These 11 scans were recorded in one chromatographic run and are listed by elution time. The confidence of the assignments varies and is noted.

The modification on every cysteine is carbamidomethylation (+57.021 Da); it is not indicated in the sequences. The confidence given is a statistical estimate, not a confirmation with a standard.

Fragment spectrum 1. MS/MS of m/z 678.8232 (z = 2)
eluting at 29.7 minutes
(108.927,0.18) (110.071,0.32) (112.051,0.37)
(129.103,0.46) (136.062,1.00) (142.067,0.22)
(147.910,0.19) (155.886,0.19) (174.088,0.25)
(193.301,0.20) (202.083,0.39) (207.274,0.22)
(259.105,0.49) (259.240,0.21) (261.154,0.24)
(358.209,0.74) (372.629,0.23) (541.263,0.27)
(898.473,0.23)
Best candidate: NSGAEPQSLDPNK (confidence 0.90)
Formula: C55H89N17O23; Bond coverage: 5 of 12
Marked peaks: 261.154 = y2, 358.209 = y3, 898.473 = y8, 202.083 = b2, 259.105 = b3, 129.103 = y1-H2O, 541.263 = y10-NH3 2+, 174.088 = a2

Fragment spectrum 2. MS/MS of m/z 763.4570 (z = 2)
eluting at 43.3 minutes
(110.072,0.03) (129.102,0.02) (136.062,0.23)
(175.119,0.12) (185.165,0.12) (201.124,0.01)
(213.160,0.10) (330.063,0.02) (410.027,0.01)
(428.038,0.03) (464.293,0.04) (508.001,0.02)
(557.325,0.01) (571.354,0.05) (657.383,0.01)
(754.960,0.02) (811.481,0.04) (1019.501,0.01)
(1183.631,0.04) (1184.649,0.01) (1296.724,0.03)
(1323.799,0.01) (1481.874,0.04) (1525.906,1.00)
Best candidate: VILSGEVTRPVTVR (confidence 0.90)
Formula: C67H120N20O20; Bond coverage: 5 of 13
Marked peaks: 175.119 = y1, 571.354 = y5, 464.293 = y8 2+, 557.325 = y10 2+, 657.383 = y12 2+, 213.160 = b2, 811.481 = y7-NH3, 1183.631 = y11-NH3, 1296.724 = y12-NH3, 185.165 = a2, 1525.906 = parent

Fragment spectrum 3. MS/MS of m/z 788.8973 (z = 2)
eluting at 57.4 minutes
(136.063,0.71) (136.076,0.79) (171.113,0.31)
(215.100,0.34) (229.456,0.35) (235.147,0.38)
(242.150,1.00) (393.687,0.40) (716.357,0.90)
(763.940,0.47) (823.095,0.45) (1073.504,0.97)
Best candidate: GLAYVDELSPDEIR (confidence 0.90)
Formula: C69H109N17O25; Bond coverage: 4 of 13
Marked peaks: 716.357 = y6, 1073.504 = y9, 171.113 = b2, 242.150 = b3, 136.076 = immonium Y

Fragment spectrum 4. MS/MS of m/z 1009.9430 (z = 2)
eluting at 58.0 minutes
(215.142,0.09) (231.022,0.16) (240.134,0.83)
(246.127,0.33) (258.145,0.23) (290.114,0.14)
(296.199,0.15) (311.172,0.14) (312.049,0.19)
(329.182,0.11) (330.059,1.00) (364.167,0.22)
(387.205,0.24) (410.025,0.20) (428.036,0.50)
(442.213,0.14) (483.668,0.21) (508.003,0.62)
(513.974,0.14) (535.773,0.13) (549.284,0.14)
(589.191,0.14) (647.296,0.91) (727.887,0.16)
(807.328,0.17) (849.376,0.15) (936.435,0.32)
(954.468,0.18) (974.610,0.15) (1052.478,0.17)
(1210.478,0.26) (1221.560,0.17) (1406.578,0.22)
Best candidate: LLCIDGPDDVNCPWCGK (confidence 0.90)
Formula: C85H131N23O28S3; Bond coverage: 4 of 16
Marked peaks: 364.167 = y3, 647.296 = y5, 807.328 = y6, 387.205 = b3

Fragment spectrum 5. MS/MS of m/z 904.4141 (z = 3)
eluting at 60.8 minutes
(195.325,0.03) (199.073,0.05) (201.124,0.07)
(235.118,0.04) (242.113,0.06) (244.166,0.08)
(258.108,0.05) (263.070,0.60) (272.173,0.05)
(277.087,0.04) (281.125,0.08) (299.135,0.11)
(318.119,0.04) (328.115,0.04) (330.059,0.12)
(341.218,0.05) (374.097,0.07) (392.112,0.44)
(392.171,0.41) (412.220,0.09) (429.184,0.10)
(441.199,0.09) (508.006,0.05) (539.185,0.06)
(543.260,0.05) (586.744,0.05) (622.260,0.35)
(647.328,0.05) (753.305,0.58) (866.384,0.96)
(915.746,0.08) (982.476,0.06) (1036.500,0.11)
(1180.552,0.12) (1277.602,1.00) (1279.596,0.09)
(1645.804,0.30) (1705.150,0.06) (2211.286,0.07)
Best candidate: DM[Oxidation]EFVQYHPTGLPGSGILMTEGCR (confidence 0.90)
Formula: C116H179N31O38S3; Bond coverage: 11 of 23
Marked peaks: 392.171 = y3, 622.260 = y5, 753.305 = y6, 866.384 = y7, 1036.500 = y9, 1180.552 = y11, 1277.602 = y12, 1645.804 = y16, 263.070 = b2, 392.112 = b3, 539.185 = b4, 318.119 = y2-NH3, 199.073 = b2-CH4SO, 328.115 = b3-CH4SO, 374.097 = b3-H2O, 235.118 = internal-HP, 242.113 = internal-PGS, 277.087 = internal-M[Oxidation]E, 299.135 = internal-PGSG, 412.220 = internal-PGSGI

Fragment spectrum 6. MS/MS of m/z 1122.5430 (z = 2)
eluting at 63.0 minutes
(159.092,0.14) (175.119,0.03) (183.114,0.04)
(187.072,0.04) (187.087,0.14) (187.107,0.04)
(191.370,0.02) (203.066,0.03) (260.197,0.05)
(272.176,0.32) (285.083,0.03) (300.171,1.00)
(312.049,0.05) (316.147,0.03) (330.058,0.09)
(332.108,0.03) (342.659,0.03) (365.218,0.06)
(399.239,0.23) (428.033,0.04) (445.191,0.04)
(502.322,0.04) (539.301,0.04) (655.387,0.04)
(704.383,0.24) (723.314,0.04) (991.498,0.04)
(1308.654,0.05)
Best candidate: LWVASTDYTGEM[Oxidation]AVSDEILK (confidence 0.90)
Formula: C99H154N22O35S; Bond coverage: 5 of 19
Marked peaks: 260.197 = y2, 502.322 = y4, 704.383 = y6, 300.171 = b2, 399.239 = b3, 539.301 = b5-H2O, 272.176 = a2, 187.072 = internal-GE, 187.107 = internal-VS, 203.066 = internal-SD, 332.108 = internal-SDE, 445.191 = internal-SDEI, 159.092 = immonium W

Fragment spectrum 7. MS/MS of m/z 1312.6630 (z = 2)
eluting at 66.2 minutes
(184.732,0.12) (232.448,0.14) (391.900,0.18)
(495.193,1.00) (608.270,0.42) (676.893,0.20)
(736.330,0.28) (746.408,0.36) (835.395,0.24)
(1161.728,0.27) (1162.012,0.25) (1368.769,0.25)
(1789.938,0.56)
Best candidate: NNEHIQVITSLTNALDDETVIER (confidence 0.60)
Marked peaks: 746.408 = y6, 1789.938 = y16, 495.193 = b4, 608.270 = b5, 736.330 = b6, 835.395 = b7

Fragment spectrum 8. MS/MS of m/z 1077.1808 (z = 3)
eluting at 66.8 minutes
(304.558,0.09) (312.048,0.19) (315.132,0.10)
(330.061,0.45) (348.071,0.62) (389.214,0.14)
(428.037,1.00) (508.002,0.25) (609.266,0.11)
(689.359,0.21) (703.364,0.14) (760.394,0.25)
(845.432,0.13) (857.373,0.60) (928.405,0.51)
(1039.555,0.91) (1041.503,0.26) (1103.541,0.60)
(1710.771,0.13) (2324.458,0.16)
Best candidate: HADAGYEIAIECAAEQGLNLPM[Oxidation]VAATQGNAK (confidence 0.60)
Marked peaks: 389.214 = y4, 689.359 = y7, 760.394 = y8, 1103.541 = y11, 857.373 = b8, 928.405 = b9, 1041.503 = b10, 1039.555 = y11-CH4SO, 315.132 = internal-EQG

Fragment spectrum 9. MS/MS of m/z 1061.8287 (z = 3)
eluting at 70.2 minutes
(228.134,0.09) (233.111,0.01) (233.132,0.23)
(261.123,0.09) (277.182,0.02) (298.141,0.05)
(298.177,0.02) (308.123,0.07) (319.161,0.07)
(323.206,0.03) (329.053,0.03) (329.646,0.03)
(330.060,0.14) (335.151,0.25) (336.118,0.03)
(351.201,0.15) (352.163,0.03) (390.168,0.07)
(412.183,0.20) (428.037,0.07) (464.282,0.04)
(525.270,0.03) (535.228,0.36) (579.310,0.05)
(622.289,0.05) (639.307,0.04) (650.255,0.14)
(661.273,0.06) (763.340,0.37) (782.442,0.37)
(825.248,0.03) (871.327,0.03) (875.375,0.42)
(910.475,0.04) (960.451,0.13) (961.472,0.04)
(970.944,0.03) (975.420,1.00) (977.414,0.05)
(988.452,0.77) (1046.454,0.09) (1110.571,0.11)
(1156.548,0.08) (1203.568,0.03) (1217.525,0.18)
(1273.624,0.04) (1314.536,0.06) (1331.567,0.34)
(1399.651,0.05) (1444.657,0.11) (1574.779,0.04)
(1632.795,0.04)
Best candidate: NFFDHVDIPAENINLLNGNAPDIDAECR (confidence 0.99)
Formula: C137H207N39O47S; Bond coverage: 14 of 27
Marked peaks: 335.151 = y2, 535.228 = y4, 650.255 = y5, 763.340 = y6, 975.420 = y8, 1046.454 = y9, 1217.525 = y11, 1331.567 = y12, 1444.657 = y13, 661.273 = b5, 875.375 = b7, 988.452 = b8, 1156.548 = b10, 1399.651 = b12, 1314.536 = y12-NH3, 1203.568 = y22-H2O 2+, 228.134 = internal-NI, 298.141 = internal-PAE, 352.163 = internal-DHV, 412.183 = internal-PAEN, 525.270 = internal-PAENI, 639.307 = internal-PAENIN

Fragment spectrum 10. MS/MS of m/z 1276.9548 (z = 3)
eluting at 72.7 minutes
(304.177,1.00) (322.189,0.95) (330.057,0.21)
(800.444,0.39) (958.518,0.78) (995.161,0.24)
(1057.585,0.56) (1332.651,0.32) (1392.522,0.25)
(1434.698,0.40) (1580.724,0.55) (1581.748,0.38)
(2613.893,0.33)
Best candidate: AIHPQYLAQQISHFADEDAIFTCDVGTPTVWAAR (confidence 0.60)
Marked peaks: 800.444 = y7, 958.518 = y9, 1057.585 = y10, 1332.651 = y12, 322.189 = b3, 304.177 = b3-H2O

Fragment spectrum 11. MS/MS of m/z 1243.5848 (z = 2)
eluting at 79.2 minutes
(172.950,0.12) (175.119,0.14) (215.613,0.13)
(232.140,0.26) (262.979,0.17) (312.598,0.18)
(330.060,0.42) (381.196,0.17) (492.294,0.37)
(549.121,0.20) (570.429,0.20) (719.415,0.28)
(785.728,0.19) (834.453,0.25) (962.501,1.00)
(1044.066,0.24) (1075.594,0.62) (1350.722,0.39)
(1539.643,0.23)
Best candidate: DSFDDTNNNLFQLGADNIFLGR (confidence 0.90)
Formula: C108H160N30O38; Bond coverage: 8 of 21
Marked peaks: 175.119 = y1, 232.140 = y2, 492.294 = y4, 719.415 = y6, 834.453 = y7, 962.501 = y9, 1075.594 = y10, 1350.722 = y12

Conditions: Phosphopeptide enrichment by HAMMOC; proteomics LC-MS/MS processed with MaxQuant. Proteolysis: trypsin.